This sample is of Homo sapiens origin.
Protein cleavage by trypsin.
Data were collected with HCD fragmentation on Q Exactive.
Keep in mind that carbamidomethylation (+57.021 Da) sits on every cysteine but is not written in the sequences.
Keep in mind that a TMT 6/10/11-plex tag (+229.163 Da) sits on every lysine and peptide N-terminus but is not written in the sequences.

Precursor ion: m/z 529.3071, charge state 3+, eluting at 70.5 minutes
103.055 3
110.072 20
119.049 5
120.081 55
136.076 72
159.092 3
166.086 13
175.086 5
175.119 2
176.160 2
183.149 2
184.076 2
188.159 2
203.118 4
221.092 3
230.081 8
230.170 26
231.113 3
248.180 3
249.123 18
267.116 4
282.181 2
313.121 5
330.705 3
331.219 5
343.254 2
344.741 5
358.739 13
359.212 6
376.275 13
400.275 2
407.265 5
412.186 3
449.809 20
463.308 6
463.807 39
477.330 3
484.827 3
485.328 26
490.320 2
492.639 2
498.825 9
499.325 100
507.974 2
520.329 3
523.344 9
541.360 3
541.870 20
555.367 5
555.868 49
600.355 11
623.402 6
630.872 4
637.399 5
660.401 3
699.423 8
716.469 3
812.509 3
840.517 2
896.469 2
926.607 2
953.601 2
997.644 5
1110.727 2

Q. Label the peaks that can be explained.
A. {"immonium F": 120.081, "immonium Y": 136.076, "y1+": 166.086, "intact tag": 230.170, "y2-CH4SO+": 249.123, "internal-PLA": 282.181, "y2+": 313.121, "a1+": 331.219, "b2++": 358.739, "b1+": 359.212, "b3++": 407.265, "y3-CH4SO+": 412.186, "b4++": 463.807, "b5-H2O++": 490.320, "b5++": 499.325, "prec-CH4SO+++": 507.974, "b6++": 555.868, "b7++": 637.399, "b2+": 716.469, "b4+": 926.607, "b5+": 997.644, "b6+": 1110.727}

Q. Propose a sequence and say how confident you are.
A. EKPLALYM[+15.9949]F
Assignment confidence: almost certain
Not ruled out: none found